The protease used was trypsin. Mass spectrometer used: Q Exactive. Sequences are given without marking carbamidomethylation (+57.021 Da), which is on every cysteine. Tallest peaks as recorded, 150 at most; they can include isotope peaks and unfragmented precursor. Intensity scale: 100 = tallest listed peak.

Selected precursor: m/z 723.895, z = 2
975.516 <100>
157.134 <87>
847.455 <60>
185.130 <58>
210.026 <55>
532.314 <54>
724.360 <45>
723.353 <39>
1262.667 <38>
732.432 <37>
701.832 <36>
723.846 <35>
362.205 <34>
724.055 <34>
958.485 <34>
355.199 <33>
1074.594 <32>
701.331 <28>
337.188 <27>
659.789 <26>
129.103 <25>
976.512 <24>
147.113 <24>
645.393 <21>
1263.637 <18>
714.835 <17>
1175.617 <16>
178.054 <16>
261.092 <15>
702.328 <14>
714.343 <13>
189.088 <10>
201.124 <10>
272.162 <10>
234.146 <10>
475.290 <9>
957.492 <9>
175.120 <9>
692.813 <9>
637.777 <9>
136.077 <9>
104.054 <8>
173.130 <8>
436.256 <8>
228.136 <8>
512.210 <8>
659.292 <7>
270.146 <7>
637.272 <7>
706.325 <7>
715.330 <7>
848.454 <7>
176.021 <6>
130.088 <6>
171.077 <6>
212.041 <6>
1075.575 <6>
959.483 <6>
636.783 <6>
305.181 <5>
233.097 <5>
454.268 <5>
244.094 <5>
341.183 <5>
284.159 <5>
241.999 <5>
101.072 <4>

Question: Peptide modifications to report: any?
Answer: None.

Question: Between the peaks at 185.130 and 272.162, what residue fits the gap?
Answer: Gap 87.032: serine (S), residue mass 87.032.

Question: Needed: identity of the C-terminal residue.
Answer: Lysine, written K.

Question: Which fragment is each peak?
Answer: 101.072 = imm(Q), 129.103 = y1-H2O, 130.088 = y1-NH3, 147.113 = y1, 157.134 = a2, 171.077 = int. ST-H2O, 173.130 = int. LS-CO, 185.130 = b2, 189.088 = int. ST, 201.124 = int. LS, 228.136 = int. VQ, 234.146 = y2, 244.094 = int. QD, 272.162 = b3, 305.181 = y3, 355.199 = b4-H2O, 362.205 = y4, 454.268 = b5-H2O, 475.290 = y5, 532.314 = y6, 645.393 = y7, 732.432 = y8, 847.455 = y9, 848.454 = y9 iso1, 958.485 = y10-NH3, 959.483 = y10-NH3 iso1, 975.516 = y10, 976.512 = y10 iso1, 1074.594 = y11, 1262.667 = y13

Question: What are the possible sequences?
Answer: ALSTVQDSLGLGASK, 99%

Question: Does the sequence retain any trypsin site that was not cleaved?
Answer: Zero.

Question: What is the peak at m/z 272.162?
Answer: The ion observed at m/z 272.162 is b3. It represents the first 3 residues (ALS), charge 1+.

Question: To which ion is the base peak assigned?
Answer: The peak at m/z 975.516 belongs to y10, i.e. the last 10 residues (QDSLGLGASK), charge 1+.

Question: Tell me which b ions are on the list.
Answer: b2 and b3.